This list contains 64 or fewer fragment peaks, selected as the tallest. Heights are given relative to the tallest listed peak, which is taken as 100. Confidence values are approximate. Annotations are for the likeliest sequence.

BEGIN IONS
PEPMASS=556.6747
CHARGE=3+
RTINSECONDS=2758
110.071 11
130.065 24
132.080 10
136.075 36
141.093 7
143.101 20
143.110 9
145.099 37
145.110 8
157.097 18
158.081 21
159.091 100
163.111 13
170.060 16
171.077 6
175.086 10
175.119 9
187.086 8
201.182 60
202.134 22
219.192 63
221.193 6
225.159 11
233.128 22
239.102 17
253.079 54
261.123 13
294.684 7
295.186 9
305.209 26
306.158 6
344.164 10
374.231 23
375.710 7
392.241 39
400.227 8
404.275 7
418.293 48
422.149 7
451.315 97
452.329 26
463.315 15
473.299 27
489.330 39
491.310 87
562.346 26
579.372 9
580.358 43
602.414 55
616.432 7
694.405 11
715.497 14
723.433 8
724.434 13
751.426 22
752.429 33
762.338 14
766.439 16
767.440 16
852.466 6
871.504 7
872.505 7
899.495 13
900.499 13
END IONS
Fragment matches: y1 451.315, y2 579.372, y3 694.405, y5 852.466, b1 418.293, b2 489.330, b3 602.414, b4 715.497, y2-NH3 562.346, cleaved tag 305.209
Possible peptides: {"[+304.2054]-LALITSADQK[+304.2054]": 0.99}
Modified residues: an iTRAQ 8-plex tag on the N-terminus and an iTRAQ 8-plex tag on K10
Molecular formula: C60[13C]14H130N18[15N]2O22
Calculated mass: 1667.0079 Da
Matched intensity: 23%
Cleavages seen: 8 of 9
Neutral mass: 1667.002 Da
Cleavage: one end was not made by the enzyme
Residues whose order the peaks leave open: S6-A7

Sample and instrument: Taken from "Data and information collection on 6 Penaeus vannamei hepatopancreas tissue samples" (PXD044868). The sample was taken from Penaeus vannamei. Conditions of this sample: material: hepatopancreas; treatment: white spot syndrome virus infection; time: 12 h post infection. Enzyme used for proteolysis: trypsin. Tandem mass spectra were obtained on Q Exactive HF.